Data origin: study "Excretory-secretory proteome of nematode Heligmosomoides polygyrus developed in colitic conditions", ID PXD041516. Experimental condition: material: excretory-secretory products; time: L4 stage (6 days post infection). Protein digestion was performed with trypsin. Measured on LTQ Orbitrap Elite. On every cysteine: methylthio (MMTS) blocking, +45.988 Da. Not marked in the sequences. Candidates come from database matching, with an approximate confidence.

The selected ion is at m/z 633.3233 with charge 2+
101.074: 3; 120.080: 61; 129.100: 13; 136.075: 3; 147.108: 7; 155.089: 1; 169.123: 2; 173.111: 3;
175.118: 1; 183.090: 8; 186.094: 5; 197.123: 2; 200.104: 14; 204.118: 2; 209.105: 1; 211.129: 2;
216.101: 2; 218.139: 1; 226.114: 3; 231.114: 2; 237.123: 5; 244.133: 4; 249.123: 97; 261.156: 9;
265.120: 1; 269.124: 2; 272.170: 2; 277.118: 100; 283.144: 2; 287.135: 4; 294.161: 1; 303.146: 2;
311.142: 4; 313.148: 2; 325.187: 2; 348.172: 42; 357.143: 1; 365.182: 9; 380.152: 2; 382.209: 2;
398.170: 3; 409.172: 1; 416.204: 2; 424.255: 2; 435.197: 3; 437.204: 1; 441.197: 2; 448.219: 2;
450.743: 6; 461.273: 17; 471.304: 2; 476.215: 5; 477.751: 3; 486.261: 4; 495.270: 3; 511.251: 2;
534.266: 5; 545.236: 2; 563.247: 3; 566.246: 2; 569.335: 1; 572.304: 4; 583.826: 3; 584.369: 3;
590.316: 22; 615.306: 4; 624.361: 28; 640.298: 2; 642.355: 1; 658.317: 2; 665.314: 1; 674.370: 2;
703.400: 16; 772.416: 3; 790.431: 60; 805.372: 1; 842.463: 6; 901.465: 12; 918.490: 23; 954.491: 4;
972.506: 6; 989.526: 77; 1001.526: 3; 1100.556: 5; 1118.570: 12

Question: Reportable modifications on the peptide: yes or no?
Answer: None.

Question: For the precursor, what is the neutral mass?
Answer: Multiplying (m/z − 1.00728) by 2 gives a neutral mass of 1264.632 Da.

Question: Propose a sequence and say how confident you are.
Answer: FEAQSIELSNK (99%)

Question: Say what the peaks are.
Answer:
  261.156 y2
  461.273 y4
  590.316 y5
  703.400 y6
  790.431 y7
  918.490 y8
  989.526 y9
  495.270 y9^2
  1118.570 y10
  277.118 b2
  476.215 b4
  563.247 b5
  805.372 b7
  244.133 y2-17
  572.304 y5-18
  772.416 y7-18
  901.465 y8-17
  450.743 y8-18^2
  972.506 y9-17
  486.261 y9-18^2
  1100.556 y10-18
  545.236 b5-18
  658.317 b6-18
  249.123 a2
  448.219 a4
  200.104 int AQ
  269.124 int AQS-18
  287.135 int AQS
  120.080 imm. F

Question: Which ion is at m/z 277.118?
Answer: It is b2 at m/z 277.118: the first 2 residues (FE), charge 1+.

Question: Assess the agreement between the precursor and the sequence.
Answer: That is an error of +1.7 ppm, since the calculated m/z is 633.3222.

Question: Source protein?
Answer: Paramyosin (HPBE_LOCUS8802, A0A183FMY6), residues 182 to 192.

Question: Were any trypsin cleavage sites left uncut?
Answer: No missed cleavages.